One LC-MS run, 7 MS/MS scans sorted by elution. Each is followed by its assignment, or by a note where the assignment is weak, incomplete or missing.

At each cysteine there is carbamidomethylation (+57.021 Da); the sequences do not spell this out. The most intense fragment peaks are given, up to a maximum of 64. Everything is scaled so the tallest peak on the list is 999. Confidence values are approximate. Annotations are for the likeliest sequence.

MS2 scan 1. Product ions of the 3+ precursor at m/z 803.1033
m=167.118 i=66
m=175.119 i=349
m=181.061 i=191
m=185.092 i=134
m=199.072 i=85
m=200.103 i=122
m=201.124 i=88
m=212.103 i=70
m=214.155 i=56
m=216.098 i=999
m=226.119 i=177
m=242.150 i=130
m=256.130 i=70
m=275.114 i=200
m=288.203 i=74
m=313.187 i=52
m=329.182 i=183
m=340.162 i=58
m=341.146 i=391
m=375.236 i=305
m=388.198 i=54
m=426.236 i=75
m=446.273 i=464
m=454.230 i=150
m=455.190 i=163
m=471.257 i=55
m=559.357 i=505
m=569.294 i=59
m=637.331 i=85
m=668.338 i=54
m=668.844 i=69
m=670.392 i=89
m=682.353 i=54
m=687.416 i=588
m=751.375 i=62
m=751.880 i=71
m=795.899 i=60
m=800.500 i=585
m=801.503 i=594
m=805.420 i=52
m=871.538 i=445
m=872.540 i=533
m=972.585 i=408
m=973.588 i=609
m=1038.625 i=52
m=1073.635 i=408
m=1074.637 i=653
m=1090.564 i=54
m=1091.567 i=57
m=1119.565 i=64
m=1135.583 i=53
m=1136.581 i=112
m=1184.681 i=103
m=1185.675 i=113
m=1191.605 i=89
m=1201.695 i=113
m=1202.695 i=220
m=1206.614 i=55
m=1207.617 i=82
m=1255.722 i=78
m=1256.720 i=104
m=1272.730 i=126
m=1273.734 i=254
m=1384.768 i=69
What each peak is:
  175.119 y1 +R
  288.203 y2 +L
  375.236 y3 +S
  446.273 y4 +A
  559.357 y5 +I
  687.416 y6 +Q
  800.500 y7 +L
  871.538 y8 +A
  972.585 y9 +T
  1073.635 y10 +T
  1201.695 y11 +Q
  1272.730 y12 +A
  216.098 b2 +SQ
  329.182 b3 +L
  1135.583 b10
  1206.614 b11 +A
  670.392 y6-NH3
  199.072 b2-NH3
  795.899 b15-NH3 2+
  200.103 internal AQ
  201.124 internal SL
  212.103 internal NP
  214.155 internal QL-CO
  226.119 internal PQ
  242.150 internal QL
  313.187 internal ALQ
  340.162 internal NPQ
  341.146 internal PQD
  454.230 internal PQDI
  455.190 internal NPQD
  801.503 y7 M+1
Possible sequences:
  SQLKNPQDIE[Dehydrated]AQTTALQIASLR | toss-up, 40%
  SQLKNPQD[Dehydrated]IEAQTTALQIASLR | long shot, 25%

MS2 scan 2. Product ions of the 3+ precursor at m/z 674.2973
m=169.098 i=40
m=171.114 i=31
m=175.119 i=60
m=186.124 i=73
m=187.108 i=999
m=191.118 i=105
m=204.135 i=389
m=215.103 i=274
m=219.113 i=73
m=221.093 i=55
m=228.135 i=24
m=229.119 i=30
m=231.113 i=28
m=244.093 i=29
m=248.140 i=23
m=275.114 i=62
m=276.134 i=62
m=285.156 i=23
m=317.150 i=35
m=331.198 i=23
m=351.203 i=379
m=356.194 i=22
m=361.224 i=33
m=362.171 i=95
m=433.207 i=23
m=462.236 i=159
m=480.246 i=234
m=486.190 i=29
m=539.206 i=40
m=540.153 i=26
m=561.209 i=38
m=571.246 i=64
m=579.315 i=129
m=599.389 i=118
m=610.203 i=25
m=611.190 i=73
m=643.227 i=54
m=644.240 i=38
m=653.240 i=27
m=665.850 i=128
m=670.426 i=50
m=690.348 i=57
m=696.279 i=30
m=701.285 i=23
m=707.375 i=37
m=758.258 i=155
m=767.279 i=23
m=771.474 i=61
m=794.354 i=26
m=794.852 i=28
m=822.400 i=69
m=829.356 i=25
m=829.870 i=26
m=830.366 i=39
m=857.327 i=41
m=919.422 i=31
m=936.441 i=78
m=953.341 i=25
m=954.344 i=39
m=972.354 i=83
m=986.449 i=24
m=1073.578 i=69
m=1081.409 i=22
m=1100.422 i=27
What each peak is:
  204.135 y2 +GK
  351.203 y3 +F
  480.246 y4 +E
  579.315 y5 +V
  707.375 y6 +Q
  822.400 y7 +D
  936.441 y8 +N
  830.366 y15 2+
  215.103 b2 +DV
  362.171 b3 +F
  433.207 b4 +A
  857.327 b8
  972.354 b9 +D
  186.124 y2-H2O
  462.236 y4-H2O
  690.348 y6-NH3
  919.422 y8-NH3
  954.344 b9-H2O
  187.108 a2
  171.114 internal GI
  191.118 internal FA-CO
  219.113 internal FA
  228.135 internal IN
  229.119 internal DI
  244.093 internal DQ
  276.134 internal FAG
Possible sequences:
  DVFAGIDDDINDQVEFGK, carrying an aluminium ion in place of three protons (+23.958 Da) at an undetermined site | very likely, 90%

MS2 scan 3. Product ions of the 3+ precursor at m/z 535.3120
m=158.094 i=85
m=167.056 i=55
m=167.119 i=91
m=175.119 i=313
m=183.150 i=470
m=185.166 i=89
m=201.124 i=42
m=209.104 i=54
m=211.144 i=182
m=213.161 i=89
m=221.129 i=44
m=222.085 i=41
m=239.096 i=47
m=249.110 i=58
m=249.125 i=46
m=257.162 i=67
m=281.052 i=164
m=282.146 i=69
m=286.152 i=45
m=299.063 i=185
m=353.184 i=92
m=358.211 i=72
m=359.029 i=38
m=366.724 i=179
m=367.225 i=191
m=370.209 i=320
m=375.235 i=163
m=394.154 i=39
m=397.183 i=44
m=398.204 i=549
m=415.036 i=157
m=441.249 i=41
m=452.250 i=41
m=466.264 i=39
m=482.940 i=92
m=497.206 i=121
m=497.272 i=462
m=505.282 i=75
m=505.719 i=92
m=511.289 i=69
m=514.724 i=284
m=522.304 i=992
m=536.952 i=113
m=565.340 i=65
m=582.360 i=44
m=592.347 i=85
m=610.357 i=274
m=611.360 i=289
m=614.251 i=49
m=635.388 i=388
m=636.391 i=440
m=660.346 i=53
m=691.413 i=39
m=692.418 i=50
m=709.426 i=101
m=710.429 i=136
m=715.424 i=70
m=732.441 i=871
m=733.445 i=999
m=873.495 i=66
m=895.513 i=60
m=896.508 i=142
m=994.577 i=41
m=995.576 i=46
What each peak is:
  175.119 y1 +R
  375.235 y3 +TV
  522.304 y4 +F
  635.388 y5 +I
  732.441 y6 +P
  366.724 y6 2+
  895.513 y7 +Y
  994.577 y8 +V
  398.204 b4
  497.272 b5 +V
  610.357 b6 +L
  709.426 b7 +V
  158.094 y1-NH3
  257.162 y2-NH3
  358.211 y3-NH3
  505.282 y4-NH3
  592.347 b6-H2O
  691.413 b7-H2O
  370.209 a4
  582.360 a6
  183.150 internal PI-CO
  185.166 internal VL-CO
  201.124 internal TV
  211.144 internal PI
  213.161 internal VL
  221.129 internal FT-CO
  249.125 internal FT
  282.146 internal AE[Dehydrated]V
  995.576 y8 M+1
Possible sequences:
  KSAE[Dehydrated]VLVYPIFTVR | toss-up, 60%
  KS[Dehydrated]AEVLVYPIFTVR | long shot, 25%

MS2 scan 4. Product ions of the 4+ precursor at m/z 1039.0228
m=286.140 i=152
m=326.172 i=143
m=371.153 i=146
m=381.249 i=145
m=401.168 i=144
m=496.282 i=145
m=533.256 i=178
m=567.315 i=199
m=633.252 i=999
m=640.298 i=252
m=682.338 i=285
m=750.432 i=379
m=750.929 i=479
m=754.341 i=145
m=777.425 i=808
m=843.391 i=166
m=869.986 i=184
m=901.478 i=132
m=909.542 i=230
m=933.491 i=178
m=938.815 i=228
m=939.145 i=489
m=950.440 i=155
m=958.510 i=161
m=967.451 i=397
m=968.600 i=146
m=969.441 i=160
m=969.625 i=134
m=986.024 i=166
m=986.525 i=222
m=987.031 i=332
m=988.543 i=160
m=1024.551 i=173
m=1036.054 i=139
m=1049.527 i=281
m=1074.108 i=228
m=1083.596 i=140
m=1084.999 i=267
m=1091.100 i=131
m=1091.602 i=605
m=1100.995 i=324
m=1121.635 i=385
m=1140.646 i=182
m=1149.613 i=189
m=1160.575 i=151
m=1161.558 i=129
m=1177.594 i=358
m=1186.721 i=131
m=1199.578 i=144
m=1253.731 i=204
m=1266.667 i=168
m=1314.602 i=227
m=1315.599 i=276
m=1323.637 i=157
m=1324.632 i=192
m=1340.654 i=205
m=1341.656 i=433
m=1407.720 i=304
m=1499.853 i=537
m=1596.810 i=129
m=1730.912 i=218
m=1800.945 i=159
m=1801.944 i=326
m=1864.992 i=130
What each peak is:
  1186.721 y10
  1499.853 y13 +PDT
  750.432 y13 2+
  1800.945 y16 +ADD
  986.024 y18 2+ +GL
  1091.100 y20 2+ +PL
  967.451 b11
  1177.594 b13 +PL
  1340.654 b14 +Y
  1160.575 b13-NH3
  1323.637 b14-NH3
  750.929 y13 2+ M+1
  986.525 y18 2+ M+1
  987.031 y18 2+ M+2
  1324.632 b14-NH3 M+1
  1801.944 y16 M+1
Possible sequences:
  VNGGPAGEGLDPLYPGESFDPLGLADDPDTFAE[Dehydrated]LKVKEIK | long shot, 15%
  VNGGPAGEGLDPLYPGESFDPLGLADDPDTFAELKVKE[Dehydrated]IK | long shot, 15%

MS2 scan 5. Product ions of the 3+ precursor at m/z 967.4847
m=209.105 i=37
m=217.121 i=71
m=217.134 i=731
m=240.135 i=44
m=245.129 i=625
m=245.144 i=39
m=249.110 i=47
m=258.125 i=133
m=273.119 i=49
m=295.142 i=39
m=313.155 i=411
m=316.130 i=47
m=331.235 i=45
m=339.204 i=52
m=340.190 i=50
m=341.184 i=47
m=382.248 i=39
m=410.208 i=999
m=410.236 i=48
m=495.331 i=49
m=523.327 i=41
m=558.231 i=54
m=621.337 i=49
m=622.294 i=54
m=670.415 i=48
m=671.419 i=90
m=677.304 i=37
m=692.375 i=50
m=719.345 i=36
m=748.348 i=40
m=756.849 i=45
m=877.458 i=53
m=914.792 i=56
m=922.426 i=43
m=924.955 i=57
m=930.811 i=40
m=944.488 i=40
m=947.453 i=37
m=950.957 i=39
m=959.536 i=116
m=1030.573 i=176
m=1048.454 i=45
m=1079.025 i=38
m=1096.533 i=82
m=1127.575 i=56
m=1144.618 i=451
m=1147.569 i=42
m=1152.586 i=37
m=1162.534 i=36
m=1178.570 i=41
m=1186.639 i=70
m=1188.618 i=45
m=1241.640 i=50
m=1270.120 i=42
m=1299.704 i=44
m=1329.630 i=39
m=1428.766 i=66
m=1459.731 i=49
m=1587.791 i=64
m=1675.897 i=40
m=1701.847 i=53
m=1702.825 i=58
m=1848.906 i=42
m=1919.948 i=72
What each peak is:
  313.155 y2 +FF
  410.208 y3 +P
  339.204 b4
  410.236 b5 +A
  523.327 b6 +L
  959.536 b10
  1030.573 b11 +A
  1144.618 b12 +N
  621.337 b13 2+ +P
  1459.731 b14 +W[Dioxidation]
  1587.791 b16 +GA
  1701.847 b17 +N
  1848.906 b18 +F
  924.955 b18 2+
  1919.948 b19 +A
  1096.533 b22 2+ +TNG
  1127.575 b12-NH3
  382.248 a5
  495.331 a6
  217.134 internal PF-CO
  245.129 internal PF
  273.119 internal TNG
  316.130 internal PW[Dioxidation]
  558.231 internal PW[Dioxidation]GAN
Possible sequences:
  GPIAALGEHLANPW[Dioxidation]GANFATNGISVPFF | very likely, 90%
Formula: C135H194N34O38

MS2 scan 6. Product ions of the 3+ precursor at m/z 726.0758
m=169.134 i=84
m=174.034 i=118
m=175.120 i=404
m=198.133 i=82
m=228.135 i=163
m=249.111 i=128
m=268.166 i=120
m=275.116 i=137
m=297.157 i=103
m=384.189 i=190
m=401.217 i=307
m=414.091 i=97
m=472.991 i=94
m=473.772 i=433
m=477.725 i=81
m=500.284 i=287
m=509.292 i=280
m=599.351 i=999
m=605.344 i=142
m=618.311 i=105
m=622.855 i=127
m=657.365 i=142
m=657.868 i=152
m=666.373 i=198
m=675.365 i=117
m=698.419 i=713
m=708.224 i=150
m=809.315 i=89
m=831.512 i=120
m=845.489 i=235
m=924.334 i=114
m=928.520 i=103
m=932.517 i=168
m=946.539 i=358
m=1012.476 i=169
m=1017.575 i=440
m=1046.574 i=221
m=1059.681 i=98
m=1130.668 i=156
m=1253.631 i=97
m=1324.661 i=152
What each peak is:
  175.120 y1 +R
  401.217 y3 +PE
  500.284 y4 +V
  599.351 y5 +V
  698.419 y6 +V
  845.489 y7 +F
  932.517 y8 +S
  1046.574 y9 +N
  268.166 b2 +[Delta:H(2)C(2)]-IQ
  605.344 b5 +VHT
  831.512 b7 +LL
  946.539 b8 +D
  473.772 b8 2+
  1017.575 b9 +A
  509.292 b9 2+
  1130.668 b10 +L
  622.855 b11 2+ +N
  666.373 b12 2+ +S
  384.189 y3-NH3
  928.520 b8-H2O
  657.365 b12-H2O 2+
  228.135 internal QV
  657.868 b12-H2O 2+ M+1
Possible sequences:
  [Delta:H(2)C(2)]-IQVHTLLDALNSFVVVPER | likely, 70%

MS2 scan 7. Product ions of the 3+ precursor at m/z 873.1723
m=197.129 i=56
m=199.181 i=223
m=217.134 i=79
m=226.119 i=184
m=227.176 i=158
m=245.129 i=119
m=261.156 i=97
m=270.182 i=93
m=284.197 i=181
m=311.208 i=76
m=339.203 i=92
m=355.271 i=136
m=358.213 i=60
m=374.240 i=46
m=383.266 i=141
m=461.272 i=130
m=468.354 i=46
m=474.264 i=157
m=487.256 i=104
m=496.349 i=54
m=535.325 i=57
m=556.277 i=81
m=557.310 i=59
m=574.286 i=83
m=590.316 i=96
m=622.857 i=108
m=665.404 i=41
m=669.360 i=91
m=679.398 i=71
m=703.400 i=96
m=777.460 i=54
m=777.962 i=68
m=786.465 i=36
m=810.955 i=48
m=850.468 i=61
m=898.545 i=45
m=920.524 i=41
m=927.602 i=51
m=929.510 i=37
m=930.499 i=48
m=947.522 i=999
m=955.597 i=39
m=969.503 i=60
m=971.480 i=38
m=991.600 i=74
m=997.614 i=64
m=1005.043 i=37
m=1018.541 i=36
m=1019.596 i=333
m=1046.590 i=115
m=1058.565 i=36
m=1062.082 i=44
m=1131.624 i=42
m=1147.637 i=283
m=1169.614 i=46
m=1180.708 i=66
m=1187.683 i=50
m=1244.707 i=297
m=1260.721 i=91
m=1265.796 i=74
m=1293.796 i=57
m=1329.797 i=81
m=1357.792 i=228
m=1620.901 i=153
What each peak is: none
Possible sequences: no confident match

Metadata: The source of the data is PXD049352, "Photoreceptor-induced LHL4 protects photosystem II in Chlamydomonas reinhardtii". Species sampled: Chlamydomonas reinhardtii. The protein sample was treated with trypsin for digestion. Note that the instrument was Orbitrap Exploris 480.